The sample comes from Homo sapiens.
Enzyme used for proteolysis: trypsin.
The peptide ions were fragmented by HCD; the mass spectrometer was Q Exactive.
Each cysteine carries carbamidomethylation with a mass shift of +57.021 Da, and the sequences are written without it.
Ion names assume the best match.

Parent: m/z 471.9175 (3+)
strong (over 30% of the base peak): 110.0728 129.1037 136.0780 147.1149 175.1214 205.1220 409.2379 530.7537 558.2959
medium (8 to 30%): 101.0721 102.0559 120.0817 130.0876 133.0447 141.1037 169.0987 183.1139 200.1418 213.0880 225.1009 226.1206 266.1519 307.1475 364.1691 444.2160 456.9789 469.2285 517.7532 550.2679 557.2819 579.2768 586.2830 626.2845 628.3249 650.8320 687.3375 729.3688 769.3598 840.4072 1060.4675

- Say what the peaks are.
  147.1149 [y1 +K] | 307.1475 [y2 +C] | 557.2819 [y4 +LH] | 628.3249 [y5 +A] | 729.3688 [y6 +T] | 650.8320 [y11++] | 586.2830 [b5] | 129.1037 [y1-H2O] | 130.0876 [y1-NH3] | 769.3598 [b7-NH3] | 840.4072 [b8-NH3] | 200.1418 [a2] | 110.0728 [imm H] | 133.0447 [imm C(cam)]

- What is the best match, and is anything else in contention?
  INKDDVTALHCK (high, 99%)

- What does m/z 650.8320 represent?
  m/z 650.8320 is due to y11++, that is, the last 11 residues (NKDDVTALHCK), charge 2+.